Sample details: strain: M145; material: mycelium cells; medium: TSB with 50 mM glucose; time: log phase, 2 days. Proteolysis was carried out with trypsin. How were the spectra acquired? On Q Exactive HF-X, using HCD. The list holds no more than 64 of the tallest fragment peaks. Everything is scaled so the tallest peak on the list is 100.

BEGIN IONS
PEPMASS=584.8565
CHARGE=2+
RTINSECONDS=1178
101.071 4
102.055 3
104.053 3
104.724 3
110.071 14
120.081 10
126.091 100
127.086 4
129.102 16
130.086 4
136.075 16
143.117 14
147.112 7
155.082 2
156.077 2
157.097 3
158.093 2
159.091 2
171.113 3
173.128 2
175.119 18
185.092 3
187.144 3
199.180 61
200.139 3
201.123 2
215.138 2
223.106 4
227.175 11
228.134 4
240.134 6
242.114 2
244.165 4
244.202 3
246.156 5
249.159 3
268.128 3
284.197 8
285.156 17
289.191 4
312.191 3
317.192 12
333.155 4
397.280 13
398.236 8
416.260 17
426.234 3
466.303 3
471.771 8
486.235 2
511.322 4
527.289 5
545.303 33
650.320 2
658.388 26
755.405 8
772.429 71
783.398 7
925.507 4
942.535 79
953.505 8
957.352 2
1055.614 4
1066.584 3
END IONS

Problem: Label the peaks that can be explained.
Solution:
  126.091 Imm-K(ac)-NH3
  942.535 y8
  772.429 y7
  199.180 a2
  545.303 y5
  658.388 y6
  175.119 y1
  285.156 internal K[+42.0106]N
  416.260 y4
  143.117 Imm-K(ac)
  397.280 b3
  317.192 y3
  227.175 b2
  284.197 internal IK[+42.0106]
  471.771 y8++
  398.236 internal IK[+42.0106]N
  755.405 y7-NH3
  527.289 y5-H2O
  246.156 y2
  228.134 internal NI
  1055.614 y9
  511.322 b4
  925.507 y8-NH3
  171.113 internal VA
  200.139 internal NI-CO
  102.055 Imm-E
  158.093 y1-NH3

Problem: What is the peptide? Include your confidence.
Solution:
1. LIK[+42.0106]NIEVAAR, probability 99%

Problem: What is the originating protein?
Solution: Probable transcriptional regulatory protein SCO1521 (SCO1521, Q9L288), residues 28 to 37.

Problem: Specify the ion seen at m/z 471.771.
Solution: m/z: 471.771 | Ion: y8++ | Description: the last 8 residues (KNIEVAAR), charge 2+